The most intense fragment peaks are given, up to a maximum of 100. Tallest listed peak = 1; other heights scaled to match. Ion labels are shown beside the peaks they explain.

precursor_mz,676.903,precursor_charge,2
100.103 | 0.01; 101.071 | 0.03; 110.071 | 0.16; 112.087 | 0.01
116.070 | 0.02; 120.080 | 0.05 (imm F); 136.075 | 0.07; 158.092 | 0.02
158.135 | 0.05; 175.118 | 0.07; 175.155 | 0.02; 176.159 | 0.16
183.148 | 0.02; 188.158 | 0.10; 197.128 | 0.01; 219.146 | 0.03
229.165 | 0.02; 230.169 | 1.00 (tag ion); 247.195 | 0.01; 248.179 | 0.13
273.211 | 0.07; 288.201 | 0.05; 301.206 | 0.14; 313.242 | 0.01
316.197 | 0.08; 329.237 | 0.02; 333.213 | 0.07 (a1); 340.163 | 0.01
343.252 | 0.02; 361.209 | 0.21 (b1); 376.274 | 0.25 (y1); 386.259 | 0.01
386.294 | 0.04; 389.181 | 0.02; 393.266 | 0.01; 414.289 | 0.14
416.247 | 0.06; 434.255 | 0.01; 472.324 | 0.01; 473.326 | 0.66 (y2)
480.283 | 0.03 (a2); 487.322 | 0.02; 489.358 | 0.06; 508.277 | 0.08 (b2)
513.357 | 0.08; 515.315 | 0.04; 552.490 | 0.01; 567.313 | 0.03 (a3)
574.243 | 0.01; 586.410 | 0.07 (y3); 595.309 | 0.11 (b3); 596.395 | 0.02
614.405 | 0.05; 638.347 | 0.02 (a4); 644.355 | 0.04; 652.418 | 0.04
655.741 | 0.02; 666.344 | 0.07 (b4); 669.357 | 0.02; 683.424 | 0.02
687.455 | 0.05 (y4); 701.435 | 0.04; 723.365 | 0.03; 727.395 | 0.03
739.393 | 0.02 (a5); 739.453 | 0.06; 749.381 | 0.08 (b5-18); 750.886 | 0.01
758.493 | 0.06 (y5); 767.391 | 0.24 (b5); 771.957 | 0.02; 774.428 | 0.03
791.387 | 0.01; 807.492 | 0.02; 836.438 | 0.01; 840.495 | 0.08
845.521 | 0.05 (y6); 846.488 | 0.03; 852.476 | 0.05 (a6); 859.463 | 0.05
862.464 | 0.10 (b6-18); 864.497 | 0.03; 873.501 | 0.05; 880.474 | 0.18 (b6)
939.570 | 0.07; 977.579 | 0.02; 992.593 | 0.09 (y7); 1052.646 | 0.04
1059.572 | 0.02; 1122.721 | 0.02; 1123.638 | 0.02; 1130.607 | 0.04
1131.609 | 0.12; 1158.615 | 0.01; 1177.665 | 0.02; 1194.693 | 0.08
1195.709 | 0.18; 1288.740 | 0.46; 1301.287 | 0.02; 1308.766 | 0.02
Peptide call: [+229.1629]-MFSATLPK[+229.1629] (99%)
Modifications: a TMT 6/10/11-plex tag on the N-terminus and a TMT 6/10/11-plex tag on K8; Chemical formula: C57[13C]8H107N11[15N]2O15S; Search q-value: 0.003; Source protein: RNA helicase (NEMVEDRAFT_v1g236766, A7RYW1); Location: 228-235; Peptide ends: one end was not made by the enzyme

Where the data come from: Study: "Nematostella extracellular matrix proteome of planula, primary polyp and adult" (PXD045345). The analysed material came from Nematostella vectensis. Sample conditions: material: decellularized mesoglea (extracellular matrix). Proteolysis was carried out with trypsin. Which instrument? Q Exactive.